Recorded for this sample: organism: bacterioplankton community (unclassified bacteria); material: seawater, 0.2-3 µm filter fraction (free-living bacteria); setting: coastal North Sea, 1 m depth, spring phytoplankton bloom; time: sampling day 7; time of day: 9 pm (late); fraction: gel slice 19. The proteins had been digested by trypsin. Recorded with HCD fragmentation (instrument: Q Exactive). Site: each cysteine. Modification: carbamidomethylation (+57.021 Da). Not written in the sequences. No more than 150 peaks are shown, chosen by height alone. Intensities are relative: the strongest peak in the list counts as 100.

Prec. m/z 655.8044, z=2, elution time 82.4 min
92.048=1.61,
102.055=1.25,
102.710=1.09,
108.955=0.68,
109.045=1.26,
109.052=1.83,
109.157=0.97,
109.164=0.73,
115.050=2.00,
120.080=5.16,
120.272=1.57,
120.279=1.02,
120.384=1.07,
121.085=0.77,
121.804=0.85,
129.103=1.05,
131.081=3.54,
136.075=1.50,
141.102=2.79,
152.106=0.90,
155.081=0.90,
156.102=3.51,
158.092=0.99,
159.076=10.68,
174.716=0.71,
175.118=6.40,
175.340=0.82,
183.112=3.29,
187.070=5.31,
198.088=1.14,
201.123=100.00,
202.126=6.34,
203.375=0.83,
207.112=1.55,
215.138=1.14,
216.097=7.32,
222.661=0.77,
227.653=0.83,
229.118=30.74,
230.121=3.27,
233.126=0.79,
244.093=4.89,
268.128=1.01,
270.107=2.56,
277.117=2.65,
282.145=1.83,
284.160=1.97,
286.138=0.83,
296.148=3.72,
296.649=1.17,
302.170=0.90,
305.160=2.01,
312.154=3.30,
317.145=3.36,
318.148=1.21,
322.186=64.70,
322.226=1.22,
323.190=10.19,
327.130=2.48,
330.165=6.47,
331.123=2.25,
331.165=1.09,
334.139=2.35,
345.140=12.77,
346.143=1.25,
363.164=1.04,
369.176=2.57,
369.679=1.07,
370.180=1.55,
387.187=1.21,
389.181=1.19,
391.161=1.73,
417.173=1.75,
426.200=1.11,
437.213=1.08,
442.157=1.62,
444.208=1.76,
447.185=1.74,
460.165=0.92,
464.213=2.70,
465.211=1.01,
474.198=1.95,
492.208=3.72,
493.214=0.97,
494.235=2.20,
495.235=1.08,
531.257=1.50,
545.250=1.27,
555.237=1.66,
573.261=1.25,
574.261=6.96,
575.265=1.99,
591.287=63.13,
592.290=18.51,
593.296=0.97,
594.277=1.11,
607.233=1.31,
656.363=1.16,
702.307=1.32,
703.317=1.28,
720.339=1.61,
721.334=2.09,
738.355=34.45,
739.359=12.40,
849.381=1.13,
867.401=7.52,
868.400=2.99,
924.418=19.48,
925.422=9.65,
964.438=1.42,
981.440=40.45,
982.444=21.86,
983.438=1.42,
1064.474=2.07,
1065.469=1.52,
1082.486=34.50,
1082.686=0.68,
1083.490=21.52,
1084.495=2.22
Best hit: DITGGEFPGDFR, secure
Molecular formula: C58H83N15O20 | Monoisotopic mass: 1309.5939 Da | Precursor error: +0.3 ppm | Explained intensity: 88% | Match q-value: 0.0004 | Measured neutral mass: 1309.594 Da
Fragment assignments:
* 175.118 = y1
* 322.186 = y2
* 437.213 = y3
* 494.235 = y4
* 591.287 = y5
* 738.355 = y6
* 867.401 = y7
* 924.418 = y8
* 981.440 = y9
* 1082.486 = y10
* 229.118 = b2
* 330.165 = b3
* 387.187 = b4
* 444.208 = b5
* 158.092 = y1-NH3
* 305.160 = y2-NH3
* 574.261 = y5-NH3
* 720.339 = y6-H2O
* 721.334 = y6-NH3
* 849.381 = y7-H2O
* 1064.474 = y10-H2O
* 312.154 = b3-H2O
* 369.176 = b4-H2O
* 426.200 = b5-H2O
* 555.237 = b6-H2O
* 702.307 = b7-H2O
* 201.123 = a2
* 302.170 = a3
* 115.050 = internal GG
* 131.081 = internal TG-CO
* 155.081 = internal PG
* 159.076 = internal TG
* 187.070 = internal GE
* 198.088 = internal TGG-H2O
* 215.138 = internal IT
* 216.097 = internal TGG
* 244.093 = internal GGE
* 270.107 = internal PGD
* 277.117 = internal EF
* 334.139 = internal GEF
* 345.140 = internal TGGE
* 391.161 = internal GGEF
* 417.173 = internal FPGD
* 102.055 = imm(E)
* 120.080 = imm(F)
* 202.126 = a2 13C
* 230.121 = b2 13C
* 323.190 = y2 13C
* 331.165 = b3 13C
* 346.143 = internal TGGE 13C
* 495.235 = y4 13C
* 575.265 = y5-NH3 13C
* 592.290 = y5 13C
* 593.296 = y5 13C2
* 739.359 = y6 13C
* 868.400 = y7 13C
* 925.422 = y8 13C
* 982.444 = y9 13C
* 1065.469 = y10-H2O 13C
* 1083.490 = y10 13C
* 1084.495 = y10 13C2